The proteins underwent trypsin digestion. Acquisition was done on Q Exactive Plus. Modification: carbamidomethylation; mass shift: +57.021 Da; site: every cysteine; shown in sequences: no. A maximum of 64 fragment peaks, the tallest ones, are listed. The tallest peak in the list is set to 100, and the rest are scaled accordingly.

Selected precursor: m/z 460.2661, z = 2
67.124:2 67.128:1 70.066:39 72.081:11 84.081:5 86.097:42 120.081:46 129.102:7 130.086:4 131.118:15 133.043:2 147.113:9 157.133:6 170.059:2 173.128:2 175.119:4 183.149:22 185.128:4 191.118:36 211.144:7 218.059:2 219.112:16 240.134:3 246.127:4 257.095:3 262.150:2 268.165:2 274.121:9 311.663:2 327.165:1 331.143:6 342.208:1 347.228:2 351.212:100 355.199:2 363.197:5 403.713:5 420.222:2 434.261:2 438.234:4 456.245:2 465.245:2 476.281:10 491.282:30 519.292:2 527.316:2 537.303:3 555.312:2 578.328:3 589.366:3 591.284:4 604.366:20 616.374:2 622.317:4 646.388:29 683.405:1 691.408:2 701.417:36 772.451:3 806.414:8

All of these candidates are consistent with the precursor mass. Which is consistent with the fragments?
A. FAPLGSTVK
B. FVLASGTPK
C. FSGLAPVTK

FAPLGSTVK, listed as A. Series b and y, matched ions: 9 for A, 2 for B and 3 for C.

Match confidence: 99%
Assigned peaks:
351.212 → y7^2
120.081 → imm(F)
86.097 → imm(L/I)
70.066 → imm(P)
191.118 → a2
701.417 → y7
491.282 → y5
183.149 → int(PL-28)
604.366 → y6
219.112 → b2
72.081 → imm(V)
147.113 → y1
129.102 → y1-18
211.144 → int(PL)
84.081 → imm(K-17)
130.086 → y1-17
772.451 → y8
555.312 → int(PLGSTV)
456.245 → int(PLGST)
347.228 → y3
268.165 → int(PLG)
355.199 → int(PLGS)
434.261 → y4
683.405 → y7-18
342.208 → y7-18^2
Further peaks fit a co-eluting peptide: LCGILTSR/2 at m/z 460.25, with y1 175.119, y2 262.150, b2 274.121, b3 331.143, y3 363.197, y4 476.281, y5 589.366, y6 646.388, y7 806.414